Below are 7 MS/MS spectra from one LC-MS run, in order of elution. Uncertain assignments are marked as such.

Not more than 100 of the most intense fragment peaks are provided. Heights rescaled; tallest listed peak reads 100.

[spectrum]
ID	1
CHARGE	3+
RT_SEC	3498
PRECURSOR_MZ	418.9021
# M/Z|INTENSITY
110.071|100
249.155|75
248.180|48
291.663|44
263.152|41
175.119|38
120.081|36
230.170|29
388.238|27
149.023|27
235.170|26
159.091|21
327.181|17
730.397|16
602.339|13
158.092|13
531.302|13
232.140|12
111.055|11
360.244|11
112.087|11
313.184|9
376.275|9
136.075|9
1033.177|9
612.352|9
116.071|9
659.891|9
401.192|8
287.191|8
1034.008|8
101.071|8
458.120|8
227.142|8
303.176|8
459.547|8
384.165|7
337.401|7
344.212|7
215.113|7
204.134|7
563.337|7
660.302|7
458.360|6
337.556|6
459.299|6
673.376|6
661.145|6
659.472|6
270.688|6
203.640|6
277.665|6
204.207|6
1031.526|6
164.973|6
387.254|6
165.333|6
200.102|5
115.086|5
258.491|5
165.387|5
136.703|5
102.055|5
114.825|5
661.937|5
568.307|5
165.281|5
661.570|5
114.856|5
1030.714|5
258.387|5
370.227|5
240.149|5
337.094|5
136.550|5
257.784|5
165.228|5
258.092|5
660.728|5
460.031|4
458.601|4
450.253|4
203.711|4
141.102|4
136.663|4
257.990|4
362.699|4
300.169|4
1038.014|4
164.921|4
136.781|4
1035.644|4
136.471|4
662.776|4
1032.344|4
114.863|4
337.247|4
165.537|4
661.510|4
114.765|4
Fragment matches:
  175.119 y(1) +R
  232.140 y(2) +G
  531.302 y(4) +LW
  602.339 y(5) +A
  673.376 y(6) +A
  730.397 y(7) +G
  287.191 b(1) +[TMT6plex]-G
  388.238 b(2) +T
  263.152 b(3)^2+ +H
  291.663 b(4)^2+ +G
  327.181 b(5)^2+ +A
  362.699 b(6)^2+ +A
  158.092 y(1)-17
  215.113 y(2)-17
  401.192 y(3)-17
  370.227 b(2)-18
  360.244 a(2)
  200.102 GAA internal
  313.184 GAAL internal
  110.071 imm H
  112.087 imm R-17
  159.091 imm W
  230.170 cleaved tag
Top hit: [TMT6plex]-GTHGAALWGR (confidence 0.99)

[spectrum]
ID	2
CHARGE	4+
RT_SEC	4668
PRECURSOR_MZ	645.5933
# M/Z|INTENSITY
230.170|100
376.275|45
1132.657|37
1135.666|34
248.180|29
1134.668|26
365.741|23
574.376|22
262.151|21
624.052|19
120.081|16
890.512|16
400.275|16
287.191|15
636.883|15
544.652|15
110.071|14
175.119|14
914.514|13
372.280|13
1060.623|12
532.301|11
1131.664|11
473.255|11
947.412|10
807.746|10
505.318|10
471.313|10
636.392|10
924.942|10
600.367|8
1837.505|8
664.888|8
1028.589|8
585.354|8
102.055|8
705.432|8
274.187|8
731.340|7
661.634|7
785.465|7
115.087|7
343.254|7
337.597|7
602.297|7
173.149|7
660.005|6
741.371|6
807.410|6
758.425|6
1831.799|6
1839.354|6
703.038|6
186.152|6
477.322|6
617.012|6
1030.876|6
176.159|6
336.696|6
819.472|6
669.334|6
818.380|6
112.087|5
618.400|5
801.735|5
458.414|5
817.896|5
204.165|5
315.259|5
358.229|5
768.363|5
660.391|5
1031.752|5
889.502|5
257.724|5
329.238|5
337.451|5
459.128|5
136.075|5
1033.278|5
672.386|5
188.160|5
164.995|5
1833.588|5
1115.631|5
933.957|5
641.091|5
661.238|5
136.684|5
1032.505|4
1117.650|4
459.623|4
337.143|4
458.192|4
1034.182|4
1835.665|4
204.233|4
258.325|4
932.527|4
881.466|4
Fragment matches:
  376.275 y(1) +K[TMT6plex]
  477.322 y(2) +T
  574.376 y(3) +P
  365.741 y(4)^2+ +R
  600.367 y(9)^2+
  664.888 y(10)^2+ +E
  544.652 y(12)^3+ +FR
  358.229 b(1) +[TMT6plex]-Q
  473.255 b(2) +D
  602.297 b(3) +E
  731.340 b(4) +E
  947.412 b(6) +SE
  768.363 b(11)^2+
  817.896 b(12)^2+ +V
  924.942 b(14)^2+ +VD
  641.091 parent-17^4+
  102.055 imm E
  112.087 imm R-17
  120.081 imm F
  230.170 cleaved tag
Top hit: [TMT6plex]-QDEESEFREGVVVDRPTK[TMT6plex] with an M+1 precursor (confidence 0.99)

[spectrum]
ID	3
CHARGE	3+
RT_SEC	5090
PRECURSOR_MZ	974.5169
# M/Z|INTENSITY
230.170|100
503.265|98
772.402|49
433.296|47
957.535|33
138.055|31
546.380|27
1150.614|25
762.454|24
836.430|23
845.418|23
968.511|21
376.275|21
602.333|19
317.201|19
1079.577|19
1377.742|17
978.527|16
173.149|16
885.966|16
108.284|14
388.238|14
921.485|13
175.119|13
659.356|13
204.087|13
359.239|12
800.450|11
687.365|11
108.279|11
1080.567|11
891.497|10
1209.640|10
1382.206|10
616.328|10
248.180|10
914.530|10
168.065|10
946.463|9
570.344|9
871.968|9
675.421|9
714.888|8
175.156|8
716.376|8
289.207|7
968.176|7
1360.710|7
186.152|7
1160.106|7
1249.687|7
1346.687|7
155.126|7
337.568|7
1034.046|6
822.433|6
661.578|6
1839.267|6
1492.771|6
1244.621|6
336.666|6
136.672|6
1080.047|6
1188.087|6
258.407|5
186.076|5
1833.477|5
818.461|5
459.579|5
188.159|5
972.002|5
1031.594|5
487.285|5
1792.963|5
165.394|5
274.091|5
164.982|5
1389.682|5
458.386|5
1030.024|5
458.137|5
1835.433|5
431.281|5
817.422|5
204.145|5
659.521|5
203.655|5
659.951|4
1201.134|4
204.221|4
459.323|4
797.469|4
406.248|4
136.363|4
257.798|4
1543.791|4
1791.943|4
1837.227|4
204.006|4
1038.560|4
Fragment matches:
  376.275 y(1) +K[TMT6plex]
  433.296 y(2) +G
  546.380 y(3) +L
  675.421 y(4) +E
  762.454 y(5) +S
  891.497 y(6) +E
  978.527 y(7) +S
  1079.577 y(8) +T
  1150.614 y(9) +A
  1249.687 y(10) +V
  1377.742 y(11) +Q
  1492.771 y(12) +D
  1038.560 y(15)^2+ +EPK[TMT6plex]
  1160.106 y(18)^2+ +GGE
  1209.640 y(19)^2+ +V
  317.201 b(1) +[TMT6plex]-S
  388.238 b(2) +A
  503.265 b(3) +D
  602.333 b(4) +V
  659.356 b(5) +G
  716.376 b(6) +G
  845.418 b(7) +E
  714.888 b(10)^2+ +EPK[TMT6plex]
  1543.791 b(11) +D
  772.402 b(11)^2+
  836.430 b(12)^2+ +Q
  885.966 b(13)^2+ +V
  921.485 b(14)^2+ +A
  972.002 b(15)^2+ +T
  1080.047 b(17)^2+ +SE
  1188.087 b(19)^2+ +SE
  1244.621 b(20)^2+ +L
  1360.710 y(11)-17
  1201.134 y(19)-17^2+
  289.207 a(1)
  817.422 a(7)
  968.176 parent-18^3+
  968.511 parent-17^3+
  570.344 PK[TMT6plex]D internal
  797.469 PK[TMT6plex]DQV internal
  230.170 cleaved tag
Top hit: [TMT6plex]-SADVGGEEPK[TMT6plex]DQVATSESELGK[TMT6plex] with an M+1 precursor (confidence 0.99)

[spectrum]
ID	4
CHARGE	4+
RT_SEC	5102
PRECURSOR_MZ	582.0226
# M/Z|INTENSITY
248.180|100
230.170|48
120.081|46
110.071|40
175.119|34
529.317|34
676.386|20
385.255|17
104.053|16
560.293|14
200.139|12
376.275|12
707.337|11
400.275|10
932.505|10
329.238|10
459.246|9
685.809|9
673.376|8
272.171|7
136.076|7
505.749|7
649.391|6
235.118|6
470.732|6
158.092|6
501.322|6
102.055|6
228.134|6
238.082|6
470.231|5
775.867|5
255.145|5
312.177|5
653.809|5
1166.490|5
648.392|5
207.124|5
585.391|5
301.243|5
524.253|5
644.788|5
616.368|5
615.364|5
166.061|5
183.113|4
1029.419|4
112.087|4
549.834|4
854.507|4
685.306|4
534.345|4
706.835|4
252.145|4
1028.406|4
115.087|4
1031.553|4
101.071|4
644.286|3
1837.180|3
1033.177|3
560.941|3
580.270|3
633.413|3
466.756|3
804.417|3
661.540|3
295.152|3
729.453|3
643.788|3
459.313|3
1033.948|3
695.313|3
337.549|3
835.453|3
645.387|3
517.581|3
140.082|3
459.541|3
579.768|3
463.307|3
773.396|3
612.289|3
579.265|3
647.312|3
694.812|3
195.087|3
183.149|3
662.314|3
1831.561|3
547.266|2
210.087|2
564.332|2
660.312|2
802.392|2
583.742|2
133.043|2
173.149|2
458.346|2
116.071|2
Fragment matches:
  175.119 y(1) +R
  312.177 y(2) +H
  459.246 y(3) +F
  560.293 y(4) +T
  673.376 y(5) +L
  804.417 y(6) +M
  802.392 b(5)
  470.231 b(6)^2+ +H
  505.749 b(7)^2+ +A
  579.265 b(8)^2+ +M[Oxidation]
  643.788 b(9)^2+ +E
  158.092 y(1)-17
  295.152 y(2)-17
  685.306 b(10)-18^2+
  101.071 imm Q
  102.055 imm E
  104.053 imm M
  110.071 imm H
  112.087 imm R-17
  120.081 imm F
  230.170 cleaved tag
  470.732 b(6)^2+ isotope
  579.768 b(8)^2+ isotope
  580.270 b(8)^2+ 2nd isotope
  644.286 b(9)^2+ isotope
  644.788 b(9)^2+ 2nd isotope
  685.809 b(10)-18^2+ isotope
Top hit: [TMT6plex]-PSQMEHAM[Oxidation]ETMMLTFHR with an M+3 precursor (confidence 0.98)

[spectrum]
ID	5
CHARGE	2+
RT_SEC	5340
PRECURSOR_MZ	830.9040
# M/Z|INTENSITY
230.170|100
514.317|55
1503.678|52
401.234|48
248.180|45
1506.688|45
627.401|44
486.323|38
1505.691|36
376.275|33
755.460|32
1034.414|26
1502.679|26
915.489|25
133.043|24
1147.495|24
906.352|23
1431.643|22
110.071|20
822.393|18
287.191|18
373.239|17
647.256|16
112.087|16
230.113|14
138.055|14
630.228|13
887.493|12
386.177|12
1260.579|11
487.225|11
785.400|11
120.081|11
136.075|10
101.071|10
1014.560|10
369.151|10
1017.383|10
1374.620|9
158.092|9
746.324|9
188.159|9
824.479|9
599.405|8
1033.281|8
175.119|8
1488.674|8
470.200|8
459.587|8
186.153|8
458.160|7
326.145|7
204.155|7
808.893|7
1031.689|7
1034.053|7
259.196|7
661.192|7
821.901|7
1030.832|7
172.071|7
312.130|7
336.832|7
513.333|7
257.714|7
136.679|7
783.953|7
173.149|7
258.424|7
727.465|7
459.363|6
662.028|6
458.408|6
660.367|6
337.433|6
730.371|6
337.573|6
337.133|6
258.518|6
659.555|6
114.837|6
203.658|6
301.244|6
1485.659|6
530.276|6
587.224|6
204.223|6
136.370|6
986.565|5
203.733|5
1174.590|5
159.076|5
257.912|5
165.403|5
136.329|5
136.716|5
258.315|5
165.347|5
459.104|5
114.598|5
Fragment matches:
  175.119 y(1) +R
  386.177 y(4) +GN[Ammonia-loss]G
  487.225 y(5) +T
  647.256 y(6) +C[Carbamidomethyl]
  746.324 y(7) +V
  906.352 y(8) +C[Carbamidomethyl]
  1034.414 y(9) +Q
  1147.495 y(10) +L
  1260.579 y(11) +L
  1374.620 y(12) +N
  287.191 b(1) +[TMT6plex]-G
  401.234 b(2) +N
  514.317 b(3) +L
  627.401 b(4) +L
  755.460 b(5) +Q
  915.489 b(6) +C[Carbamidomethyl]
  1014.560 b(7) +V
  1174.590 b(8) +C[Carbamidomethyl]
  158.092 y(1)-17
  312.130 y(3)-17
  369.151 y(4)-17
  470.200 y(5)-17
  630.228 y(6)-17
  1017.383 y(9)-17
  259.196 a(1)
  373.239 a(2)
  486.323 a(3)
  599.405 a(4)
  727.465 a(5)
  887.493 a(6)
  986.565 a(7)
  821.901 parent-18^2+
  822.393 parent-17^2+
  101.071 imm Q
  112.087 imm R-17
  133.043 imm C(cam)
  230.170 cleaved tag
Top hit: [TMT6plex]-GNLLQC[Carbamidomethyl]VC[Carbamidomethyl]TGN[Ammonia-loss]GR (confidence 0.75)

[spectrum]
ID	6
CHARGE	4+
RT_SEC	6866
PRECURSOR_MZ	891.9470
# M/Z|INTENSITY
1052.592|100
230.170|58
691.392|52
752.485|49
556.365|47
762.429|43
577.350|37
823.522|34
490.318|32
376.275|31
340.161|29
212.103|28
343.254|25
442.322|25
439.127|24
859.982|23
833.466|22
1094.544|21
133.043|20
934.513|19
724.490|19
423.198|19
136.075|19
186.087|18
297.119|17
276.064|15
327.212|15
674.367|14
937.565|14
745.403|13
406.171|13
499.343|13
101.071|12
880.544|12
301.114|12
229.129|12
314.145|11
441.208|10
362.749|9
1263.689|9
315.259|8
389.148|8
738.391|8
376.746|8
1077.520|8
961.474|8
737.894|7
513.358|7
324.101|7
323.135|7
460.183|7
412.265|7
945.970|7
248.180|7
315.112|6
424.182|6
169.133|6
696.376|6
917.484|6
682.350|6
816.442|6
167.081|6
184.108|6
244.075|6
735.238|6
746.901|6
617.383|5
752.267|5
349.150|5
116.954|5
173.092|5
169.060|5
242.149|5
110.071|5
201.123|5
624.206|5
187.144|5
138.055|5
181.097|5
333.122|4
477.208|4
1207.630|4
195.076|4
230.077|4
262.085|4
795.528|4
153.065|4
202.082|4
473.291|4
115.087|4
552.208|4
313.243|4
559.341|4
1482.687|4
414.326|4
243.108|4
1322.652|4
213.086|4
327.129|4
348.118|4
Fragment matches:
  376.275 y(1) +K[TMT6plex]
  490.318 y(2) +N
  577.350 y(3) +S
  691.392 y(4) +N
  762.429 y(5) +A
  833.466 y(6) +A
  934.513 y(7) +T
  1094.544 y(8) +C[Carbamidomethyl]
  1207.630 y(9) +I
  1322.652 y(10) +D
  1482.687 y(11) +C[Carbamidomethyl]
  343.254 b(1) +[TMT6plex]-L
  442.322 b(2) +V
  499.343 b(3) +G
  556.365 b(4) +G
  752.485 b(6) +PV
  823.522 b(7) +A
  880.544 b(8) +G
  937.565 b(9) +G
  1052.592 b(10) +D
  1263.689 b(12) +PN
  473.291 y(2)-17
  559.341 y(3)-18
  674.367 y(4)-17
  745.403 y(5)-17
  816.442 y(6)-17
  917.484 y(7)-17
  1077.520 y(8)-17
  315.259 a(1)
  414.326 a(2)
  724.490 a(6)
  795.528 a(7)
  173.092 TA internal
  184.108 PN-28 internal
  186.087 QG internal
  202.082 NS internal
  212.103 PN internal
  213.086 DP internal
  230.077 GGD internal
  242.149 IQ internal
  243.108 NQ internal
  244.075 C[Carbamidomethyl]T-18 internal
  262.085 C[Carbamidomethyl]T internal
  276.064 C[Carbamidomethyl]D internal
  301.114 AGGD internal
  314.145 QGQ internal
  315.112 C[Carbamidomethyl]TA-18 internal
  324.101 YC[Carbamidomethyl] internal
  327.129 DPN internal
  333.122 C[Carbamidomethyl]TA internal
  340.161 PNQ internal
  349.150 GQY internal
  389.148 C[Carbamidomethyl]DI internal
  439.127 YC[Carbamidomethyl]D internal
  441.208 PNQT internal
  477.208 QGQY internal
  552.208 YC[Carbamidomethyl]DI internal
  682.350 PNQTIQ internal
  101.071 imm Q
  133.043 imm C(cam)
  136.075 imm Y
  230.170 cleaved tag
Top hit: [TMT6plex]-LVGGPVAGGDPNQTIQGQYC[Carbamidomethyl]DIC[Carbamidomethyl]TAANSNK[TMT6plex] with an M+1 precursor (confidence 0.98)

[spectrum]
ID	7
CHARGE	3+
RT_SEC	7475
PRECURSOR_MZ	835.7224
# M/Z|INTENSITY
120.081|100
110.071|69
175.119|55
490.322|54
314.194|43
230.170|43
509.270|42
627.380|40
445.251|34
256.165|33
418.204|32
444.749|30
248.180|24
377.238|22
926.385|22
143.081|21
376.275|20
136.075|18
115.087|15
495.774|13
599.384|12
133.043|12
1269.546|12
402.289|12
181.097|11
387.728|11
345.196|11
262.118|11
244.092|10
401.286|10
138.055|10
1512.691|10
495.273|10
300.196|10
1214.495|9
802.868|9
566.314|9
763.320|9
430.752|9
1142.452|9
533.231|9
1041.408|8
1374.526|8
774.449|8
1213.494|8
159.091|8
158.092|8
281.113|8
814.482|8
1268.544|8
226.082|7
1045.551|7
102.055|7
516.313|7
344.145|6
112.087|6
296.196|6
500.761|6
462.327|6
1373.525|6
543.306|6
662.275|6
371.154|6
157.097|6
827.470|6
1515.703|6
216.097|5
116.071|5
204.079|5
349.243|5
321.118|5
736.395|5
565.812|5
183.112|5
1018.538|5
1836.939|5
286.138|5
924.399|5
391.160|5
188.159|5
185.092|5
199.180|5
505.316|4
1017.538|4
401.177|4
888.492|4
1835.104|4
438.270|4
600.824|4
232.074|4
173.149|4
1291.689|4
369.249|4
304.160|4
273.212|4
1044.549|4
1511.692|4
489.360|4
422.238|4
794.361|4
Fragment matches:
  175.119 y(1) +R
  304.160 y(2) +E
  418.204 y(3) +N
  533.231 y(4) +D
  662.275 y(5) +E
  763.320 y(6) +T
  926.385 y(7) +Y
  1041.408 y(8) +D
  1142.452 y(9) +T
  1213.494 y(10) +A
  1373.525 y(11) +C[Carbamidomethyl]
  377.238 b(1) +[TMT6plex]-F
  490.322 b(2) +L
  627.380 b(3) +H
  314.194 b(3)^2+
  774.449 b(4) +F
  387.728 b(4)^2+
  888.492 b(5) +N
  444.749 b(5)^2+
  1017.538 b(6) +E
  509.270 b(6)^2+
  565.812 b(7)^2+ +L
  158.092 y(1)-17
  401.177 y(3)-17
  500.761 b(6)-17^2+
  349.243 a(1)
  462.327 a(2)
  599.384 a(3)
  204.079 C[Carbamidomethyl]A-28 internal
  216.097 NE-28 internal
  226.082 NE-18 internal
  232.074 C[Carbamidomethyl]A internal
  244.092 NE internal
  262.118 FN internal
  391.160 FNE internal
  102.055 imm E
  110.071 imm H
  112.087 imm R-17
  120.081 imm F
  133.043 imm C(cam)
  136.075 imm Y
  230.170 cleaved tag
  445.251 b(5)^2+ isotope
  566.314 b(7)^2+ isotope
  1018.538 b(6) isotope
  1214.495 y(10) isotope
  1374.526 y(11) isotope
Top hit: [TMT6plex]-FLHFNELC[Carbamidomethyl]ATDYTEDNER with an M+2 precursor (confidence 0.99)

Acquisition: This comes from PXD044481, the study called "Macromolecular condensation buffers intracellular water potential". Organism: Mus musculus. Conditions of this sample: material: primary lung fibroblasts; tmt channels: control, hypoosmotic, hyperosmotic, low temperature, high temperature (duplicates) mixed in one run. Digestion enzyme: trypsin. Fragment spectra were generated by HCD and measured on Q Exactive.